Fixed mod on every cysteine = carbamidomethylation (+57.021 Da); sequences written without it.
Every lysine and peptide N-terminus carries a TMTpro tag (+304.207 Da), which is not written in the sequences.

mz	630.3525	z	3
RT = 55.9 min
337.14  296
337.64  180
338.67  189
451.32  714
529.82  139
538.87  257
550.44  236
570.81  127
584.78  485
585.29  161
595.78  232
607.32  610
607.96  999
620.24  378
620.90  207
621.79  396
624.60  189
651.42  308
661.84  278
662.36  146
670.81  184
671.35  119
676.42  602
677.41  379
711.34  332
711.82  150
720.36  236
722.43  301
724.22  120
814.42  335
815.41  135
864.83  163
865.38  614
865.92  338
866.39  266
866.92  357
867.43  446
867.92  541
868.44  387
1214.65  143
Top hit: RPDYFTEPQK
Match confidence: probable
Modifications: only the fixed ones | Chemical formula: C74[13C]14H135N17[15N]4O24 | Monoisotopic mass: 1888.0340 Da | Precursor error: +0.9 ppm | Intensity explained: 22% | Bonds covered: 3 of 9 | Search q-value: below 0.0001 | Protein: Amino acid ABC transporter substrate-binding protein (KY5_4971, A0A291QE60) | Taxon: Streptomyces formicae
Fragment ions: b3^2 (337.14), y3^2 (338.67), y1 (451.32), b7^2 (607.32), prec-H2O^3 (624.60), y3 (676.42), b9^2 (720.36)

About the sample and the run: Biological source: Streptomyces formicae. Conditions of this sample: material: whole-cell biomass; medium: SFM agar; time: 5 days growth. The peptides come from proteins digested with trypsin. The fragmentation method was CID, and the measurements were made on Orbitrap Eclipse. Fragment masses are of low resolution, good to about 0.5 m/z.